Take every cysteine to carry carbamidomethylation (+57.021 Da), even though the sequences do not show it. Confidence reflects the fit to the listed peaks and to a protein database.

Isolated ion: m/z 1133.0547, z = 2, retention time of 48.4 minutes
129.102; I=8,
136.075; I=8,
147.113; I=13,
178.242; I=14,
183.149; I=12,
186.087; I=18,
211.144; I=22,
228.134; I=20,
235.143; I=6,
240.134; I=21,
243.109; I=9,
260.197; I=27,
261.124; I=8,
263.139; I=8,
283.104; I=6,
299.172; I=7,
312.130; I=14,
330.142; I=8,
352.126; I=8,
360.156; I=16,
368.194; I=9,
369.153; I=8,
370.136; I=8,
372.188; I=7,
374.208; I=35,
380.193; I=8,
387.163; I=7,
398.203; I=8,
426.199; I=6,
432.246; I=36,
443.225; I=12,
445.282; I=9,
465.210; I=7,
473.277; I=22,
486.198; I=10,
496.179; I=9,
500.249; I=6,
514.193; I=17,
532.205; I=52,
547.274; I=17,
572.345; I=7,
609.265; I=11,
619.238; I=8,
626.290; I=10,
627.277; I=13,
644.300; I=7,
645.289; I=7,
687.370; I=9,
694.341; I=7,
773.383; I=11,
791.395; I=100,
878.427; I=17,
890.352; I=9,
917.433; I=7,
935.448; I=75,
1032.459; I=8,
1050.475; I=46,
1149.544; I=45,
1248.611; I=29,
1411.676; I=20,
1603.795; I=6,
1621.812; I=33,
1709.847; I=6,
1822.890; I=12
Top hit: GSINAGGSPLYVVDGSPFDGDIK
Est. probability: 99%
Share of listed intensity explained: 82%
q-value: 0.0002
Residues the ladder does not order: G1-N4, G7-S8, P9-L10, G20-D21
Peak annotations: y1-H2O at 129.102 | imm. Y at 136.075 | y1 at 147.113 | internal-PL-CO at 183.149 | internal-NA at 186.087 | internal-PL at 211.144 | internal-IN at 228.134 | internal-YV-CO at 235.143 | b3-H2O at 240.134 | internal-NAG at 243.109 | y2 at 260.197 | internal-YV at 263.139 | internal-INA at 299.172 | internal-PFD at 360.156 | b4 at 372.188 | internal-PLY at 374.208 | b5-NH3 at 426.199 | y4 at 432.246 | b5 at 443.225 | internal-PLYV at 473.277 | b6 at 500.249 | internal-PFDGD at 532.205 | y5 at 547.274 | internal-PLYVV at 572.345 | b8-H2O at 626.290 | b8-NH3 at 627.277 | b8 at 644.300 | internal-PFDGDI at 645.289 | internal-PLYVVD at 687.370 | y6 at 694.341 | y7-H2O at 773.383 | y7 at 791.395 | y8 at 878.427 | y9-H2O at 917.433 | y9 at 935.448 | y10-H2O at 1032.459 | y10 at 1050.475 | y11 at 1149.544 | y12 at 1248.611 | y13 at 1411.676 | y15-H2O at 1603.795 | y15 at 1621.812 | y18 at 1822.890

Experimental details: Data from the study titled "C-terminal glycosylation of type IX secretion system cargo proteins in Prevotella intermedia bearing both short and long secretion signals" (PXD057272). Taxonomy: Prevotella intermedia ATCC 25611 = DSM 20706. Enzyme used for proteolysis: trypsin. Instrument for these spectra: Orbitrap Fusion Lumos.